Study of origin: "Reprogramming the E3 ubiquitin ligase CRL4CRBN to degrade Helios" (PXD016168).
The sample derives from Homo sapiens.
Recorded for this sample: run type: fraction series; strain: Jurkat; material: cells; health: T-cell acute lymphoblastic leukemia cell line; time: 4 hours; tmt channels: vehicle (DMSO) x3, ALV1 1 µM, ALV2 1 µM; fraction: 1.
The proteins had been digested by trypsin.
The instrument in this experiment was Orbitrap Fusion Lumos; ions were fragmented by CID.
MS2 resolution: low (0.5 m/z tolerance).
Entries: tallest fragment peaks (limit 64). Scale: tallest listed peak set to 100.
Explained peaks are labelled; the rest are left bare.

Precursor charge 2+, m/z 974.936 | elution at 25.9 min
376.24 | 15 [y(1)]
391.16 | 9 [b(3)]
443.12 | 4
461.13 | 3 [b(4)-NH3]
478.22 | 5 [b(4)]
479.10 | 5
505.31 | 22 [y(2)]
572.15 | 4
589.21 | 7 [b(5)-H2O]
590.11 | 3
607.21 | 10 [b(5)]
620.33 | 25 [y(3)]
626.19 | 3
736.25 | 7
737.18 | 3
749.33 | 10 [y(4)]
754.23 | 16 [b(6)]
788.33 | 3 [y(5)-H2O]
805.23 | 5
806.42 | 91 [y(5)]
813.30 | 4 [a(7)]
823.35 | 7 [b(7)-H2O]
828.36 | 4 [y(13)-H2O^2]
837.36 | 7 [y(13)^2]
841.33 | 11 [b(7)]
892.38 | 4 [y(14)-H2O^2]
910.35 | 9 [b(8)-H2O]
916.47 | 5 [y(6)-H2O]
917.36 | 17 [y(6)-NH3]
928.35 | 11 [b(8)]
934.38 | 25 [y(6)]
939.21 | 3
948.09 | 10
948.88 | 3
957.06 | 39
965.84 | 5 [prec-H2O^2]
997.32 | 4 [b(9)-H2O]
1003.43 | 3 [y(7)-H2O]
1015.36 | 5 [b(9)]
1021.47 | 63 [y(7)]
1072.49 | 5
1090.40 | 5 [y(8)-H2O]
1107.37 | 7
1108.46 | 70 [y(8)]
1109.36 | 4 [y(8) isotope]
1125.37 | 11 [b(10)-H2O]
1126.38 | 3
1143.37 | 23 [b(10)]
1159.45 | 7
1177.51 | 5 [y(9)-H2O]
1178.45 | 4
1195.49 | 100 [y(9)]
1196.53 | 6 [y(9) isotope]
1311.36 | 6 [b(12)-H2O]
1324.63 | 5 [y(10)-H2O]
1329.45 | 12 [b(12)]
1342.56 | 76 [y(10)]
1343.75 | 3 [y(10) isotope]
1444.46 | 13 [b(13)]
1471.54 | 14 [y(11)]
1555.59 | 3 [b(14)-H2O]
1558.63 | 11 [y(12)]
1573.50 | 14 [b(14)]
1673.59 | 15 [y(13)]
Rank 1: FQDSEFSSSQGEDEK(+229.16)
Confidence in the match: 99%
Calculated mass: 1947.8537 Da
From protein: Soluble lamin-associated protein of 75 kDa (FAM169A, Q9Y6X4)
Residues: 342-356
Order taken from the database: F1-Q2